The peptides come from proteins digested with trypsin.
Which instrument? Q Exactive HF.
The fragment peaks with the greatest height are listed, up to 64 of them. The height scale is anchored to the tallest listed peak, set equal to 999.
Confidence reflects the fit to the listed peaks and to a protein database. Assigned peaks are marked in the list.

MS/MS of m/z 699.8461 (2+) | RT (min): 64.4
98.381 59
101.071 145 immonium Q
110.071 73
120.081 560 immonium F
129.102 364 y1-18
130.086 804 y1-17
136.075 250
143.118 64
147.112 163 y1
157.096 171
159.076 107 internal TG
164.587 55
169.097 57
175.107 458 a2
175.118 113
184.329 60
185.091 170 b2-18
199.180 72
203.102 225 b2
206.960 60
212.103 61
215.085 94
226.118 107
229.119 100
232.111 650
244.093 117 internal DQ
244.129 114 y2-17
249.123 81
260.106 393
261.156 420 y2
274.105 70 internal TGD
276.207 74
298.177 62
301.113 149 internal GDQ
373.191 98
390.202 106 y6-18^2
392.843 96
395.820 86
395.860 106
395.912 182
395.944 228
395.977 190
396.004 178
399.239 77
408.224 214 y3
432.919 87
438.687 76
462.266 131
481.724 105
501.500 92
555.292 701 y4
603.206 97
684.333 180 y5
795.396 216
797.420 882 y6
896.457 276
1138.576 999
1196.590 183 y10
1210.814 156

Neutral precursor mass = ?
By the relation M = (m/z − 1.00728) × 2, M is 1397.678 Da.

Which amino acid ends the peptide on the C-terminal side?
It is lysine (K).

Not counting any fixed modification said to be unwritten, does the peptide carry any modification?
The answer is no.

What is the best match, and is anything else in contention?
TTGDQVLEFFNK
Reliability: 0.99
Other candidates: none found
Likely co-fragmented peptide: C[Carbamidomethyl]VLETFADSLSR/2 at m/z 699.34, with y1 175.118, b2 260.106, b3 373.191, y4 462.266, y7 795.396, y10 1138.576